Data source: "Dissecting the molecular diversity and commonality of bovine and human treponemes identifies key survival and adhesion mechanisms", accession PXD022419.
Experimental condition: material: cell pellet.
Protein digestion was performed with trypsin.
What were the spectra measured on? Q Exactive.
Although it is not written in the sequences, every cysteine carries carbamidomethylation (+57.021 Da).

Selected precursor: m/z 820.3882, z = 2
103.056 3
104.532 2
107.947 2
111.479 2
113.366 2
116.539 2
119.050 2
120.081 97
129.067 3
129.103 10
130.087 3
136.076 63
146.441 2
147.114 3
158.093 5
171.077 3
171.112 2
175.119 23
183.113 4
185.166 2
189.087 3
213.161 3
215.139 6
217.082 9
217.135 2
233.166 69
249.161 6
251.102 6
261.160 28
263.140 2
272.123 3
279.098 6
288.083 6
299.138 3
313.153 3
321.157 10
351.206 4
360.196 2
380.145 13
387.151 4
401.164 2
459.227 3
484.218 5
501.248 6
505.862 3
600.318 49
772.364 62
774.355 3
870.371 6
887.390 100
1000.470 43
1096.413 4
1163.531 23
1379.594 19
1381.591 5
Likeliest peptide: FLTDYLN(deam)GDVYYR
Reliability: 0.99
Bond coverage: 8 of 12
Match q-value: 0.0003
Measured neutral mass: 1638.762 Da
Peak identities:
887.390	y7
120.081	imm(F)
233.166	a2
136.076	imm(Y)
772.364	y6
600.318	y4
1000.470	y8
261.160	b2
1163.531	y9
175.119	y1
1379.594	y11
380.145	internal TDY
321.157	y2-NH3
217.082	internal TD
501.248	y3
215.139	internal LT
870.371	y7-NH3
288.083	internal N(deam)GD
279.098	internal DY
251.102	internal DY-CO
484.218	y3-NH3
158.093	y1-NH3
387.151	internal N(deam)GDV
189.087	internal TD-CO
272.123	internal GDV
459.227	b4-H2O
263.140	internal VY